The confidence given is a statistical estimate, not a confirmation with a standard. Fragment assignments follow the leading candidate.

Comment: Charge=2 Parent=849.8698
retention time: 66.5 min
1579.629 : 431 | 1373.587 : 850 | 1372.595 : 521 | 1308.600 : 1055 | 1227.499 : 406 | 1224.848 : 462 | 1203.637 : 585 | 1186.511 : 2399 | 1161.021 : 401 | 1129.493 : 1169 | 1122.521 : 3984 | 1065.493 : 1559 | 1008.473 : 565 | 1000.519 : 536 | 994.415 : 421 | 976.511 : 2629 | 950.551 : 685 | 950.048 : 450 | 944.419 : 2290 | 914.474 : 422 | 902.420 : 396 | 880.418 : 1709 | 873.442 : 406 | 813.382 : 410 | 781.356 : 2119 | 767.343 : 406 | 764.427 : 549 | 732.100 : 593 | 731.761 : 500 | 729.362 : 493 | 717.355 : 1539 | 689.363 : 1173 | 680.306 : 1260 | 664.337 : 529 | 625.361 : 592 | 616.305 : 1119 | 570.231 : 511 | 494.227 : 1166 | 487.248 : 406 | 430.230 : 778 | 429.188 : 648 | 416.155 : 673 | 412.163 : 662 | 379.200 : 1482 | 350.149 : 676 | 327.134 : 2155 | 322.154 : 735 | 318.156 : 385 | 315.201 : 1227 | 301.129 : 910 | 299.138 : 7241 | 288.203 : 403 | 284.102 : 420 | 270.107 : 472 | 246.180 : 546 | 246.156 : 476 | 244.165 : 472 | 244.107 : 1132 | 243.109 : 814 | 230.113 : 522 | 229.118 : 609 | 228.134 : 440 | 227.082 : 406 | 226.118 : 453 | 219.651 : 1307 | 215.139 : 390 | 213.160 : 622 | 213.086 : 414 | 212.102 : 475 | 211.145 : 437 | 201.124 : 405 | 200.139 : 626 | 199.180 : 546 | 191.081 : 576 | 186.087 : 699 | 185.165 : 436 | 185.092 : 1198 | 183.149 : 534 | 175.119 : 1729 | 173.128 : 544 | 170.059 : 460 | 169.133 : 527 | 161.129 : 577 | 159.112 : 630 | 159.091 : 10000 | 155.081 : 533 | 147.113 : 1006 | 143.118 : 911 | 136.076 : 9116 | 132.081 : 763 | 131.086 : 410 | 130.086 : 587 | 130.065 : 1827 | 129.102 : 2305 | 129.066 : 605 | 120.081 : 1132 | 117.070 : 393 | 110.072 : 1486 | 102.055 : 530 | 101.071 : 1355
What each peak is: nothing assigned
Candidates: no reliable match
Measured neutral mass: 1697.725 Da

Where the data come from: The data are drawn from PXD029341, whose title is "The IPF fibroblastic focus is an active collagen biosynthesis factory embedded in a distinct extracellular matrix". The sample material stems from Homo sapiens. The sample: material: lung tissue, laser capture microdissected; clinical group: non-fibrotic control. Enzyme: trypsin. Fragmentation was carried out by HCD, with Q Exactive HF as the instrument.